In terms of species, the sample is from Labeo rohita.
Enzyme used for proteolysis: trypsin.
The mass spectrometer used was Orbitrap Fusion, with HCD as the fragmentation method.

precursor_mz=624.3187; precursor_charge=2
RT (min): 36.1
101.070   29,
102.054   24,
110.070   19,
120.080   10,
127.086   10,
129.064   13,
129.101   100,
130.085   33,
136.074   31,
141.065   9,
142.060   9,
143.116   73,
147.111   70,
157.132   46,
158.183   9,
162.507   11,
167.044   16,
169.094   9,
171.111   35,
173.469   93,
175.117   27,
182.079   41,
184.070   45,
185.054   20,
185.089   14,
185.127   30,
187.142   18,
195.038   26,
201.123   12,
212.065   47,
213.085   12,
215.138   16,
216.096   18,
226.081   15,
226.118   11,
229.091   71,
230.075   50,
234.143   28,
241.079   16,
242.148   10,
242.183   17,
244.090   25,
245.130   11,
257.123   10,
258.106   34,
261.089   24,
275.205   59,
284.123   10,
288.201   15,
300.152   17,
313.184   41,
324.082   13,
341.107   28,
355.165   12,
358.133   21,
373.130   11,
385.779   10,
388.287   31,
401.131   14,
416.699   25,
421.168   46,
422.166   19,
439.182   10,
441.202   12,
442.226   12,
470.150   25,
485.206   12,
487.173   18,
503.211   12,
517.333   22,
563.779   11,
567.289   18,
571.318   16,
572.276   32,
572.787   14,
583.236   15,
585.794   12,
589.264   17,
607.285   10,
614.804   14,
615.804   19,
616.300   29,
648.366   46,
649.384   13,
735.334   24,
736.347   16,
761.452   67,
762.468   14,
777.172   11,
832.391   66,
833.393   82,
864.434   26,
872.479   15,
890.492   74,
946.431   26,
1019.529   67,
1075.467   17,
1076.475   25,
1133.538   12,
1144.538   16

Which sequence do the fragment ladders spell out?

The precursor, m/z 624.3187 with charge state 2+, has neutral mass 1246.623 Da.

Series: y; read from: C-terminus; start: water plus a proton (19.018):
y1 147.111: +128.093 = K
y2 275.205: +128.094 = K
y3 388.287: +113.082 = L/I
y4 517.333: +129.046 = E
y5 648.366: +131.033 = M
y6 761.452: +113.086 = L/I
y7 890.492: +129.040 = E
y8 1019.529: +129.037 = E
What remains between the final y ion and the whole peptide (MH+)? 228.10 = perhaps D + L/I, or E + V, or M + P, or N + N (order unknown)

b fragments, read from the N-terminus, starting with one proton (1.007):
b2 229.091: +228.084 = perhaps M + P, or N + N (order unknown)
b3 358.133: +129.042 = E
b4 487.173: +129.040 = E

The steps fix [228.084]EELMELKK, where a mass stands for residues that they leave open. I and L are not distinguished.

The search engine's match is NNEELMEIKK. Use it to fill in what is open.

NN weighs 228.086, for the gap of 228.084.
Calculated mass 1246.623 Da; observed 1246.623 Da.

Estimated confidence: 99%
Peaks accounted for: y1-H2O 129.101 | y7 890.492 | b2 229.091 | y1 147.111 | y6 761.452 | y8 1019.529 | y2 275.205 | b2-NH3 212.065 | y5 648.366 | y1-NH3 130.085 | y3 388.287 | b3-NH3 341.107 | b4-NH3 470.150 | immonium E 102.054 | y4 517.333 | b3 358.133 | prec-NH3 2+ 615.804 | b4 487.173 | y9 2+ 567.289 | y7-H2O 872.479 | internal EELM 503.211 | internal NEE 373.130